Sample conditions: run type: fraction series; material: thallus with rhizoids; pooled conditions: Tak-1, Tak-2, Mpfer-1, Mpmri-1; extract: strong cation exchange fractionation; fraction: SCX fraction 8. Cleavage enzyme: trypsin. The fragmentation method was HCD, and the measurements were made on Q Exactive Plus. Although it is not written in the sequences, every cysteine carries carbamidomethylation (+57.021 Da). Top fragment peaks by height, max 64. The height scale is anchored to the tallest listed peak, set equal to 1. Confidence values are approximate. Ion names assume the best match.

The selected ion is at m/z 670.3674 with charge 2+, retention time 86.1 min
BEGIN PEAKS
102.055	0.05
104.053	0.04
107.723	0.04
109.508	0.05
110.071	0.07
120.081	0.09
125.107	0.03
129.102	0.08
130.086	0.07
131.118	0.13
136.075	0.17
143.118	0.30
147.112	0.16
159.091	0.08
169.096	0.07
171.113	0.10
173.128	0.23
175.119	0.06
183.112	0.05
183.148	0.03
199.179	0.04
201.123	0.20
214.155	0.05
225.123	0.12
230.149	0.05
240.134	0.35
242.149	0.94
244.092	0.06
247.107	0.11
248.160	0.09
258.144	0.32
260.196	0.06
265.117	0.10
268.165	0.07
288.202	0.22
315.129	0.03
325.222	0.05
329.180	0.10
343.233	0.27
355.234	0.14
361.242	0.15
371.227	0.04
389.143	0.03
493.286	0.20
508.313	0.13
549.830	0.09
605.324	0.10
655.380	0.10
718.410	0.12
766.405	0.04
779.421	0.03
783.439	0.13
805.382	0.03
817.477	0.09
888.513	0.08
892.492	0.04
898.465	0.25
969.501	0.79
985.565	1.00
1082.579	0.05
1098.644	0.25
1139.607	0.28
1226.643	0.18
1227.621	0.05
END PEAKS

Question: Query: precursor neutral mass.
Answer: 1338.720 Da. Working: subtract the proton mass 1.00728 from the m/z, then multiply by 2.

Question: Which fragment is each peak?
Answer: y1 +K at 147.11; y2 +I at 260.20; y3 +T at 361.24; y4 +F at 508.31; y5 +F at 655.38; y6 +Q at 783.44; y7 +D at 898.47; y8 +A at 969.50; y9 +I at 1082.58; y10 +G at 1139.61; y11 +S at 1226.64; b2 +LS at 201.12; b3 +G at 258.14; b4 +I at 371.23; y1-H2O at 129.10; y1-NH3 at 130.09; y3-H2O at 343.23; y6-NH3 at 766.41; b2-H2O at 183.11; b3-H2O at 240.13; a2 at 173.13; a3 at 230.15; GI-CO internal at 143.12; GI internal at 171.11; DQ internal at 244.09; ADQ internal at 315.13; SGIA internal at 329.18; F immonium at 120.08

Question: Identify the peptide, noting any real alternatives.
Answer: LSGIADQFFTIK, probability 99%
Likely interfering peptide: LQLPAVITTDLR, charge 2, m/z 670.40; its peaks: y1 at 175.12; b2 at 242.15; y2 at 288.20; b3 at 355.23; y5 at 605.32; y6 at 718.41; y7 at 817.48; y8 at 888.51; y9 at 985.57; y10 at 1098.64